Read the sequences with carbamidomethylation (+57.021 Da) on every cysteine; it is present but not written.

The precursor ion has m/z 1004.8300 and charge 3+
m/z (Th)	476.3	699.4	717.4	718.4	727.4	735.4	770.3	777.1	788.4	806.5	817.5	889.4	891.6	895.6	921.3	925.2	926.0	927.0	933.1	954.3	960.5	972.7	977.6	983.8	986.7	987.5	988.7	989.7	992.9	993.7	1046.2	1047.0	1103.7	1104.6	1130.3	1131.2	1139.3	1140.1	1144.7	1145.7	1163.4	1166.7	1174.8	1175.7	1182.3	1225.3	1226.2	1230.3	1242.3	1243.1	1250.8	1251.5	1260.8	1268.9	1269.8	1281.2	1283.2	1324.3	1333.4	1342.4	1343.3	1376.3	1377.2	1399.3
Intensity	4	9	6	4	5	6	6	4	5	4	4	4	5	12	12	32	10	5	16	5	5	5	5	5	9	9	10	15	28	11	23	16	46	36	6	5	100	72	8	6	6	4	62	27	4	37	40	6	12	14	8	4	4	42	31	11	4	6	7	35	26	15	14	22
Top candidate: SQIFSTAADNQPTVTIQVFEGERPM[+15.9949]TK selected as M+1
ID confidence: 85%
Other candidates: n/a
Modified residues: oxidation on M25
Intensity explained: 43%
Explained peaks:
925.2	y16 2+
1046.2	y18 2+
1103.7	y19 2+
1139.3	y20 2+
1174.8	y21 2+
1225.3	y22 2+
1268.9	y23 2+
1342.4	y24 2+
933.1	y25 3+
476.3	b4
735.4	b7
806.5	b8
921.3	b9
1163.4	b11
717.4	b7-H2O
788.4	b8-H2O

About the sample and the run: Biological source: Magallana gigas. Experimental condition: material: gill mitochondria; extract: phosphoprotein-enriched mitochondrial proteins. Digest: trypsin. Fragmentation = CID. Fragments were measured at unit resolution, so match them within 0.5 m/z.